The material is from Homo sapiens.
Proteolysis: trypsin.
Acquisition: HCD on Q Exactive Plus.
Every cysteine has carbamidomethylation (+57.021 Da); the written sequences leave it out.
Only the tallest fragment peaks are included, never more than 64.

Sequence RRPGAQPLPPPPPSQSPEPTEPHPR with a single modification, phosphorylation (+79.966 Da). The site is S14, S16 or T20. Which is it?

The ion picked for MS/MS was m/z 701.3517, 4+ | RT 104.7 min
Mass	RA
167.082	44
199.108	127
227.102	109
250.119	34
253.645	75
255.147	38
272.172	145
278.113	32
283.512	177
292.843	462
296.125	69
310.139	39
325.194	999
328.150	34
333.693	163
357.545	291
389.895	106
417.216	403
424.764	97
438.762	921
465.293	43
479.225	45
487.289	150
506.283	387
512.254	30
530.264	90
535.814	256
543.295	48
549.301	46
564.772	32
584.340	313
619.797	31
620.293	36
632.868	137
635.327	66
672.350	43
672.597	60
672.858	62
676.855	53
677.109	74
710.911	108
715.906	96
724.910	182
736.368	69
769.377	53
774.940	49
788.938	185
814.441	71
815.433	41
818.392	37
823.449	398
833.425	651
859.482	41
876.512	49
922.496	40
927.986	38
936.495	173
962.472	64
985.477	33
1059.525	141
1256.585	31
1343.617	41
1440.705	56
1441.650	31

S16 carries the modification: RRPGAQPLPPPPPSQS(+79.97)PEPTEPHPR. Compatible with b14²⁺ at 724.910 and b15²⁺ at 788.938: S16. Not compatible: S14. Ion evidence (y7²⁺ at 417.216, y7 at 833.425 and y9 at 1059.525) fits S16, not T20.

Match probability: 0.99
Annotated peaks:
- internal PT, 199.108
- internal PE, 227.102
- y4²⁺, 253.645
- b7³⁺, 255.147
- y2, 272.172
- b8³⁺, 292.843
- internal EPT-H2O, 310.139
- b9³⁺, 325.194
- internal EPT, 328.150
- b6²⁺, 333.693
- b10³⁺, 357.545
- b11³⁺, 389.895
- y7²⁺, 417.216
- b8²⁺, 438.762
- b9²⁺, 487.289
- y4, 506.283
- y9²⁺, 530.264
- b10²⁺, 535.814
- y10-H3PO4²⁺, 564.772
- b11²⁺, 584.340
- b12²⁺, 632.868
- y5, 635.327
- p-H3PO4⁴⁺, 676.855
- p-H3PO4⁴⁺+i, 677.109
- b14-H2O²⁺, 715.906
- b14²⁺, 724.910
- y6, 736.368
- y14-H3PO4²⁺, 769.377
- b15²⁺, 788.938
- b16-H3PO4²⁺, 823.449
- y7, 833.425
- b8-NH3, 859.482
- b8, 876.512
- b18-H3PO4²⁺, 936.495
- y8, 962.472
- b18²⁺, 985.477
- y9, 1059.525